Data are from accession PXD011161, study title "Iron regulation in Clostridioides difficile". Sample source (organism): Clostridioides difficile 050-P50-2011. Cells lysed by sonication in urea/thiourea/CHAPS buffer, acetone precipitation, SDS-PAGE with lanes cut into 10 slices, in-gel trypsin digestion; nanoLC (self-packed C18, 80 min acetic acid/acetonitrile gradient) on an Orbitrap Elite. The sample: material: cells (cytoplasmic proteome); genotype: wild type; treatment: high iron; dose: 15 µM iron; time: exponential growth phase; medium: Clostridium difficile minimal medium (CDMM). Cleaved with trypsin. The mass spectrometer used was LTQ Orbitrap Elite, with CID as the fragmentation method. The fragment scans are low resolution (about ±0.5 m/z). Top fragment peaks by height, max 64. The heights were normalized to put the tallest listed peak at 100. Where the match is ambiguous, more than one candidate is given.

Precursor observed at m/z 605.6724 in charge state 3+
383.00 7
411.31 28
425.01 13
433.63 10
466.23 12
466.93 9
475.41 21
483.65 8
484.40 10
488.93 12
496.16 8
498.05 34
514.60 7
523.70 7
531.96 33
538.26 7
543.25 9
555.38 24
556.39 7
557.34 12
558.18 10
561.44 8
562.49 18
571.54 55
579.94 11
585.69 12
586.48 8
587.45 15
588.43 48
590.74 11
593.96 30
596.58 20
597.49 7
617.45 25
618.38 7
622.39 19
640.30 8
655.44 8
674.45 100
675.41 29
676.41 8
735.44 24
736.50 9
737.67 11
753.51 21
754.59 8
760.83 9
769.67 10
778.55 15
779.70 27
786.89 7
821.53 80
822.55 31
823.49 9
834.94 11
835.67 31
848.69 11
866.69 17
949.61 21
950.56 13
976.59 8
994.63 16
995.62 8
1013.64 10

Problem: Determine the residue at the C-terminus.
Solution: Lysine (K)

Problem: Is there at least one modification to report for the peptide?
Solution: Modifications to report: none.

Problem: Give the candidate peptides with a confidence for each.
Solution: EKPEGVILQFGGQTAIK, probability 99%

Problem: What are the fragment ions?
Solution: y8²⁺ at 411.31; b8-H2O²⁺ at 425.01; y9²⁺ at 475.41; b4 at 484.40; b9²⁺ at 498.05; y10²⁺ at 531.96; b10²⁺ at 571.54; y11²⁺ at 588.43; y6 at 617.45; y6 isotope at 618.38; b6-H2O at 622.39; b6 at 640.30; y7 at 674.45; y7 isotope at 675.41; b7-H2O at 735.44; b7 at 753.51; b7 isotope at 754.59; b15-H2O²⁺ at 769.67; b15²⁺ at 778.55; y15²⁺ at 779.70; y8 at 821.53; y8 isotope at 822.55; y9 at 949.61; y9 isotope at 950.56; b9-H2O at 976.59; b9 at 994.63; b9 isotope at 995.62

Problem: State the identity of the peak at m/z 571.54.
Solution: m/z: 571.54 | Ion: b10²⁺ | Description: the first 10 residues (EKPEGVILQF), charge 2+